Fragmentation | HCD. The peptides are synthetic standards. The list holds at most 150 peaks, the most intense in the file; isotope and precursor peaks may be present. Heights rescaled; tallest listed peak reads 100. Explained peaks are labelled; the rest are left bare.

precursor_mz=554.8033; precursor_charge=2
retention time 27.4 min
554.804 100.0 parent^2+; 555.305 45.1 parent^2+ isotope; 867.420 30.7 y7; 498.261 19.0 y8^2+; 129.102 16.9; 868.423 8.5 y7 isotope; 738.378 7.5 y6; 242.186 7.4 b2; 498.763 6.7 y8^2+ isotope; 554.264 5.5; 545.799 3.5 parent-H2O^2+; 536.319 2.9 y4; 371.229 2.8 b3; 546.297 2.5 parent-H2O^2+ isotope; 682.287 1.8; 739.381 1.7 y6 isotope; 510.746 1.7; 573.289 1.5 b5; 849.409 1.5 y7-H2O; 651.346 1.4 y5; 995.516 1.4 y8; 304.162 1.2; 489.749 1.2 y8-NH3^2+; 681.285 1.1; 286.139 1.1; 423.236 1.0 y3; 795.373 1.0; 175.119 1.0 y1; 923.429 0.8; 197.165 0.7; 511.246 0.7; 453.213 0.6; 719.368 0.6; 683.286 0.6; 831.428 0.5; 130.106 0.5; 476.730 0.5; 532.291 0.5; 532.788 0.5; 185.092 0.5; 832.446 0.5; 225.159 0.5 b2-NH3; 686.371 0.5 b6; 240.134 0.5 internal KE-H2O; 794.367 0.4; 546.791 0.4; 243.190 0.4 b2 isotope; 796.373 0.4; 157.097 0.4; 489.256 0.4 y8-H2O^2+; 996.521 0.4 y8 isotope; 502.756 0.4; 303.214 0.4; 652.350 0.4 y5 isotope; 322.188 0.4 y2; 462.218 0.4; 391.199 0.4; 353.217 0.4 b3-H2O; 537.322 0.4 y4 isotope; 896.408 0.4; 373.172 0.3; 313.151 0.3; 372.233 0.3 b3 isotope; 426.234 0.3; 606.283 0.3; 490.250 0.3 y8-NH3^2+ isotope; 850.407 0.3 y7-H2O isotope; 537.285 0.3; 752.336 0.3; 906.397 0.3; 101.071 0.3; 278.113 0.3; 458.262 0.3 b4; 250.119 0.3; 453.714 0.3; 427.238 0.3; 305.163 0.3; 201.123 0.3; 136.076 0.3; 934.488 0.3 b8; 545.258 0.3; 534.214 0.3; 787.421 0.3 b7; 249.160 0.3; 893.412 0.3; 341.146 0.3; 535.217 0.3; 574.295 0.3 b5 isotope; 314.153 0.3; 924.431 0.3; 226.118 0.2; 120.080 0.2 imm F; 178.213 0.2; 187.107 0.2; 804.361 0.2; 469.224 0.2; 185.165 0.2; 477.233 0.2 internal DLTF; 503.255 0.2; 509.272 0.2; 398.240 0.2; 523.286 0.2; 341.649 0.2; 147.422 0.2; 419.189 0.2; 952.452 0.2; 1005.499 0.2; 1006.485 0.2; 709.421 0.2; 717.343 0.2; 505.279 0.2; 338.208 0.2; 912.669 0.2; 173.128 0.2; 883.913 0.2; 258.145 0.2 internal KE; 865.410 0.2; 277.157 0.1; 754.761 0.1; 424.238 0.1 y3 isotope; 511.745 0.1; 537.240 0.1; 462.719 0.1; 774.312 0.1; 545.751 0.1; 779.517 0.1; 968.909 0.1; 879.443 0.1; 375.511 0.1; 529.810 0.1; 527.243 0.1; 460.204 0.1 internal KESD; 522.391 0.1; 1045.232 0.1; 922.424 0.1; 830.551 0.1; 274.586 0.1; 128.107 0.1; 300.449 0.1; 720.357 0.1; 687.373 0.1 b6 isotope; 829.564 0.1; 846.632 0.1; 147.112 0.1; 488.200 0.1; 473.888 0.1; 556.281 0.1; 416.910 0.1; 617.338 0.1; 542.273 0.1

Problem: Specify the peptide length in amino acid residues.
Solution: It contains 9 residues.

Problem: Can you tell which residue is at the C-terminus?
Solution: R = arginine.

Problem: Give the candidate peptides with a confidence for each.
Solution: IKESDLTFR
P(correct): 0.99